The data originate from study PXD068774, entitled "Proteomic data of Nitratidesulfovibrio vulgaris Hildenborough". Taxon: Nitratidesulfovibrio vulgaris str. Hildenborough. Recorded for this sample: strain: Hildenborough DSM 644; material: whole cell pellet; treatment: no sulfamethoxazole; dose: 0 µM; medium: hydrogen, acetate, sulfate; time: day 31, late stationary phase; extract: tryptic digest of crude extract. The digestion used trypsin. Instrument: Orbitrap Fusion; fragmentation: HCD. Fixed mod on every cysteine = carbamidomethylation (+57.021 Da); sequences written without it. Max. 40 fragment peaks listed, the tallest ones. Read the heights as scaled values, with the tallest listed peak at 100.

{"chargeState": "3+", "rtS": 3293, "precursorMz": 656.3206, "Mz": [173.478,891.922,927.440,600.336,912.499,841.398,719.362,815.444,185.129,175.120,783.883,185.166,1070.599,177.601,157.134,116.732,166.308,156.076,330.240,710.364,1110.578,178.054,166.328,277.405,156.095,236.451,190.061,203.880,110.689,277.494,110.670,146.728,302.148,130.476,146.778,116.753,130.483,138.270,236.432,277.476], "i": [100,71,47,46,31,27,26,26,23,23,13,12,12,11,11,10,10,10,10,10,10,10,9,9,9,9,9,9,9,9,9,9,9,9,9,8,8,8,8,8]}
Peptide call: IATDESYVDREGNKVDR
Match confidence: 90%
Modifications: none
Molecular formula: C81H131N25O32
Error: +0.4 ppm
Share of listed intensity explained: 34%
Backbone bonds with an ion: 6 of 16
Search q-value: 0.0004
Protein match: Single-stranded DNA-binding protein (ssb, Q729X5)
Location: 31-47
Interpreted peaks:
| m/z | ion |
|---|---|
| 157.134 | a2 |
| 175.120 | y1 |
| 185.129 | b2 |
| 719.362 | y12^2 |
| 783.883 | y13^2 |
| 841.398 | y14^2 |
| 891.922 | y15^2 |
| 927.440 | y16^2 |